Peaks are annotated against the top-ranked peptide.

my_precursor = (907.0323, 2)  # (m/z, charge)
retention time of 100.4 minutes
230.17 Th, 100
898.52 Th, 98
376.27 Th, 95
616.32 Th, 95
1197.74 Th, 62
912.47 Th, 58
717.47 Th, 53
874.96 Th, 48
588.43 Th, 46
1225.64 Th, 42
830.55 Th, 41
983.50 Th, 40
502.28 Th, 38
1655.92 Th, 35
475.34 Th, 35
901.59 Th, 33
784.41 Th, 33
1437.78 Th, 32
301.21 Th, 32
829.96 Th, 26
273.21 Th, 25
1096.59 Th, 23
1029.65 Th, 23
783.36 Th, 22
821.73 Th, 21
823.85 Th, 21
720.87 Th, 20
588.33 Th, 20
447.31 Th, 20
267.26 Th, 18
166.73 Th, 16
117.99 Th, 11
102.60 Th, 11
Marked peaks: y1 (376.27) | y2 (475.34) | y3 (588.43) | y4 (717.47) | y5 (830.55) | y6 (901.59) | y7 (1029.65) | y9 (1197.74) | b1 (301.21) | b3 (502.28) | b4 (616.32) | b6 (784.41) | b7 (912.47) | b8 (983.50) | b9 (1096.59) | b10 (1225.64) | b12 (1437.78) | a1 (273.21) | a4 (588.33) | precursor-NH3^2+ (898.52) | tag ion (230.17)
Putative peptide: [TMT6plex]-ASNNPAQAIEIVK[TMT6plex], 99%
Elemental formula: C74[13C]8H139N19[15N]2O24
Error: -0.6 ppm
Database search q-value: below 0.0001
Source protein: Small ribosomal subunit protein mS39 (PTCD3, A0ABI7VZY3)
Protein positions: 629-641
Protein's organism: Felis catus
Order taken from the database: S2-N3, P5-A6

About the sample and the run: In terms of species, the sample is from Felis catus. Conditions of this sample: material: kidney cortex. Digestion enzyme: trypsin. The mass spectrometer used for acquisition was Orbitrap Fusion Lumos.